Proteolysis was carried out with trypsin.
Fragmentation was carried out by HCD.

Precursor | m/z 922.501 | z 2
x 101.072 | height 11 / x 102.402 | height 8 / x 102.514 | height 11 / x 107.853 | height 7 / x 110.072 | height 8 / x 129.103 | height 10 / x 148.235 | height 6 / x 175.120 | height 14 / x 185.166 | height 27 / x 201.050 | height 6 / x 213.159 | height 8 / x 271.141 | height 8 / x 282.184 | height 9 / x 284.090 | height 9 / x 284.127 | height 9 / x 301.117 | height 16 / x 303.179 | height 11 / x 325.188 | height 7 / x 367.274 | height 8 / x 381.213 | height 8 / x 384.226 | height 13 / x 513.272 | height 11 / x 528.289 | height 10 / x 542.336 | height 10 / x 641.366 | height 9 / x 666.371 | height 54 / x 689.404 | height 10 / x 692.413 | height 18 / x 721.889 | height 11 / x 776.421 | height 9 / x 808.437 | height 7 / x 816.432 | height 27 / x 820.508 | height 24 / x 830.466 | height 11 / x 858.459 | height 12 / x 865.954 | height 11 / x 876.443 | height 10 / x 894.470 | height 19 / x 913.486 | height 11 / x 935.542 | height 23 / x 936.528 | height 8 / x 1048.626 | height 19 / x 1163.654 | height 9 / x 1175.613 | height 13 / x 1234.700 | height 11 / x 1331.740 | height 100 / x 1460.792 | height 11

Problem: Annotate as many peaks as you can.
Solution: 175.120 (y1), 303.179 (y2), 692.413 (y5), 820.508 (y6), 935.542 (y7), 1048.626 (y8), 1163.654 (y9), 1234.700 (y10), 1331.740 (y11), 666.371 (y11^2), 1460.792 (y12), 816.432 (y14^2), 865.954 (y15^2), 213.159 (b2), 384.226 (b4), 513.272 (b5), 721.889 (y12-H2O^2), 185.166 (a2), 913.486 (prec-H2O^2), 271.141 (int(VGN)), 284.127 (int(PAD)), 301.117 (int(GNE)), 101.072 (immonium Q)

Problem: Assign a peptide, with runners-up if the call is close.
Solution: LVGNEPADIDKYIIQR, probability 99%

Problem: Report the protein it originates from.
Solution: Putative redox protein FMP46, mitochondrial (FMP46, P36141), residues 117 to 132.

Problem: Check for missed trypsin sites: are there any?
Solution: No cut occurred after K11, so the count is 1.